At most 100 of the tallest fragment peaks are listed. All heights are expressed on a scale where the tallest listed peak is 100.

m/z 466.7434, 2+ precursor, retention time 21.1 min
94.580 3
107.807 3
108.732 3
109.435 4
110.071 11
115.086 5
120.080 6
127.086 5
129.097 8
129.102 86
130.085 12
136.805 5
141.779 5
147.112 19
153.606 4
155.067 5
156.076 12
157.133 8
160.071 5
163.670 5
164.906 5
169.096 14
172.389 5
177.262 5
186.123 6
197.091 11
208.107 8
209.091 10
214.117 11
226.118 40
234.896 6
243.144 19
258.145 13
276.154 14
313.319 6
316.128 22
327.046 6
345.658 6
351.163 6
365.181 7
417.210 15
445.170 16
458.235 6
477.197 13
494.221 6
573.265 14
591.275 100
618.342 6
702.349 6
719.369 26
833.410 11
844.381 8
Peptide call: VNKPW(+31.99)EK (prob. 90%)
Elemental formula: C42H65N11O13; Calculated mass: 931.4763 Da; Protein match: beta-N-acetylhexosaminidase (Fjoh_4819, A5FAE4); Species: Flavobacterium johnsoniae
Ion assignments:
* 129.102 = y(1)-H2O
* 130.085 = y(1)-NH3
* 147.112 = y(1)
* 186.123 = a(2)
* 197.091 = b(2)-NH3
* 214.117 = b(2)
* 243.144 = int NK
* 258.145 = y(2)-H2O
* 276.154 = y(2)
* 316.128 = int PW(+31.99)
* 417.210 = y(6)^2
* 445.170 = int PW(+31.99)E
* 477.197 = y(3)-NH3
* 494.221 = y(3)
* 573.265 = y(4)-H2O
* 591.275 = y(4)
* 702.349 = y(5)-NH3
* 719.369 = y(5)
* 833.410 = y(6)

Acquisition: Derived from Flavobacterium johnsoniae UW101. Protease: trypsin. Note that the instrument was Orbitrap Fusion Lumos.